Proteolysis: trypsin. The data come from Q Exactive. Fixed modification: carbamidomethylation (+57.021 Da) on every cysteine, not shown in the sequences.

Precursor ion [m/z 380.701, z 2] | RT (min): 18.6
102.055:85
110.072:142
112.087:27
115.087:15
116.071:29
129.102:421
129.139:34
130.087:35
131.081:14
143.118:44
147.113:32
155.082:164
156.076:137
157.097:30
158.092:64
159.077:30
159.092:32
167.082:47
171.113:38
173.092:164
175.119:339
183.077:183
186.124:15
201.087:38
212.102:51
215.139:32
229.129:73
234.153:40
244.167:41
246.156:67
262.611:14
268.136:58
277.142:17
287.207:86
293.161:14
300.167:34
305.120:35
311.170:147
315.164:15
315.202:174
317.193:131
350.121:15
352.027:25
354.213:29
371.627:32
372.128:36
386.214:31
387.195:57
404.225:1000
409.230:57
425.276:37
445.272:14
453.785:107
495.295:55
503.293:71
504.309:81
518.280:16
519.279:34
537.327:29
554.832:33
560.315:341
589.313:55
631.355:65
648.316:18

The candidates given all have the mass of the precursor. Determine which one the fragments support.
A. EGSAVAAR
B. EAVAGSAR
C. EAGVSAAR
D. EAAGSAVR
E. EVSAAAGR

C, peptide EAGVSAAR. How many b and y ions does each candidate match? 4 for A, 5 for B, 8 for C, 4 for D and 2 for E.

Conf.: near certain, 99%
Peaks accounted for:
102.06  a1
112.09  imm. R-NH3
129.10  internal GV-CO
131.08  internal SA-CO
157.10  internal GV
158.09  y1-NH3
159.08  internal SA
173.09  a2
175.12  y1
183.08  b2-H2O
201.09  b2
229.13  y2-NH3
246.16  y2
300.17  y3-NH3
315.16  internal AGVS
317.19  y3
386.21  y4-H2O
387.20  y4-NH3
404.23  y4
503.29  y5
560.32  y6
631.36  y7